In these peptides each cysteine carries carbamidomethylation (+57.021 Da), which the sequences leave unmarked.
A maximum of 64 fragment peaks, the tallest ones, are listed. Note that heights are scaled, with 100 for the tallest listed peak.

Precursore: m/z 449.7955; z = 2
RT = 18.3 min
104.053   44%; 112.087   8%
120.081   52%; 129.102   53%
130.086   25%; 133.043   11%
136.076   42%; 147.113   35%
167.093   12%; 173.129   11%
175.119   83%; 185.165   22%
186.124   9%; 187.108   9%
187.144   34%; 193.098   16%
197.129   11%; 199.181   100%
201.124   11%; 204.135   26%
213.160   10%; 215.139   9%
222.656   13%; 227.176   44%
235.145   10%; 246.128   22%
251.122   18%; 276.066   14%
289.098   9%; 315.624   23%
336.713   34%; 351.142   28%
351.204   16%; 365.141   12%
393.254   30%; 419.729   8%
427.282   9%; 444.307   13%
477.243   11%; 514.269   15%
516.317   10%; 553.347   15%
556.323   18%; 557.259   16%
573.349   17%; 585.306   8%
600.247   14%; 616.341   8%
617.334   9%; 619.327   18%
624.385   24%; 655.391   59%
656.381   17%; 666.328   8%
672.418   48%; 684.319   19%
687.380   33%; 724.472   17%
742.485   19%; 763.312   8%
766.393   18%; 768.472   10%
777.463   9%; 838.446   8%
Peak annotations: 175.12 = y1 | 444.31 = y3 | 573.35 = y4 | 672.42 = y5 | 336.71 = y5^2+ | 393.25 = y6^2+ | 227.18 = b2 | 724.47 = b6 | 427.28 = y3-NH3 | 556.32 = y4-NH3 | 655.39 = y5-NH3 | 768.47 = y6-NH3 | 199.18 = a2 | 112.09 = imm. R-NH3
Sequence: LIVELRR
Match confidence: almost certain, 98%
Runners-up: -
Chemical formula: C40H75N13O10
Theoretical neutral mass: 897.5760 Da
Share of listed intensity explained: 35%
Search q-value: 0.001
From protein: Sigma non-opioid intracellular receptor 1 (SIGMAR1, Q99720)
Protein positions: 61-67
Taxon: Homo sapiens
Precursor neutral mass: 897.576 Da

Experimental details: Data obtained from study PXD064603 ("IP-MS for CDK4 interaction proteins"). This sample is of Homo sapiens origin. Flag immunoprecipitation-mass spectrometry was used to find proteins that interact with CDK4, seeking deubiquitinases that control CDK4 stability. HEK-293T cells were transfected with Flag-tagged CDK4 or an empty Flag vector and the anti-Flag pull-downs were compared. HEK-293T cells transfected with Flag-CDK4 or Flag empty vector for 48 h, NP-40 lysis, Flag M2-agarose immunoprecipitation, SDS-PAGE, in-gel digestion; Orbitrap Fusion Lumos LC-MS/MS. Sample details: strain: HEK-293T; material: cells; genotype: Flag empty vector; treatment: anti-Flag immunoprecipitation; time: 48 h after transfection; extract: Flag M2-agarose pull-down, SDS-PAGE. Proteins were cut into peptides with trypsin. For these measurements the instrument was Orbitrap Fusion Lumos and fragmentation was done by HCD.